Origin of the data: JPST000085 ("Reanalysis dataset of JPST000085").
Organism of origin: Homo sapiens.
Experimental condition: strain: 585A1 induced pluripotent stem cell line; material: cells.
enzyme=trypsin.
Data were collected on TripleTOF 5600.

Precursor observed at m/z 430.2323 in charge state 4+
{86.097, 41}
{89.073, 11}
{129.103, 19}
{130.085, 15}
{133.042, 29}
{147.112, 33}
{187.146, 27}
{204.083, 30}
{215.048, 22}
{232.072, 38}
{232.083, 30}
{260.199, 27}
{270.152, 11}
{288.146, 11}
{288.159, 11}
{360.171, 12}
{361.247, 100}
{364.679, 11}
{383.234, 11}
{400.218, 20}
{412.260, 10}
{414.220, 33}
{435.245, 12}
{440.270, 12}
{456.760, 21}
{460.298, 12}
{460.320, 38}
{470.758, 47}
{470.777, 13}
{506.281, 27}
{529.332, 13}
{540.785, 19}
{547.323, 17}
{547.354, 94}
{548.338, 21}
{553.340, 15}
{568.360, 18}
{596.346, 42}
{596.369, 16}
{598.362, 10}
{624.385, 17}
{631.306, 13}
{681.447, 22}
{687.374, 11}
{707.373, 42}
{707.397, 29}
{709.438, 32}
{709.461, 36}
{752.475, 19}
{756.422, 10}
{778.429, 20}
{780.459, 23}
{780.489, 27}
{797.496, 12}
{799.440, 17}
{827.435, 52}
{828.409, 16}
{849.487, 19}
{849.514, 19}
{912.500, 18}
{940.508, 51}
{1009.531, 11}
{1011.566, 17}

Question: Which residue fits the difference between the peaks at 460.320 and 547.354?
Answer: The difference is 87.034, which corresponds to serine (S), residue mass 87.032.

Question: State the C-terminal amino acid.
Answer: K, that is, lysine.

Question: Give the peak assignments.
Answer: 147.112 = y1 +K; 260.199 = y2 +I; 361.247 = y3 +T; 460.320 = y4 +V; 547.354 = y5 +S; 707.373 = y6 +C[Carbamidomethyl]; 778.429 = y7 +A; 232.072 = b2 +AC[Carbamidomethyl]; 631.306 = b6; 364.679 = b7^2 +P; 827.435 = b8 +V; 414.220 = b8^2; 940.508 = b9 +I; 470.758 = b9^2; 1011.566 = b10 +A; 506.281 = b10^2; 129.103 = y1-H2O; 130.085 = y1-NH3; 529.332 = y5-H2O; 204.083 = a2; 288.159 = int. SVT; 86.097 = imm L/I; 133.042 = imm C(cam)

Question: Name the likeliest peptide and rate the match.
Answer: AC[Carbamidomethyl]GVSRPVIAC[Carbamidomethyl]SVTIK (prob. 0.99)

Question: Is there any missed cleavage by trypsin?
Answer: It has none.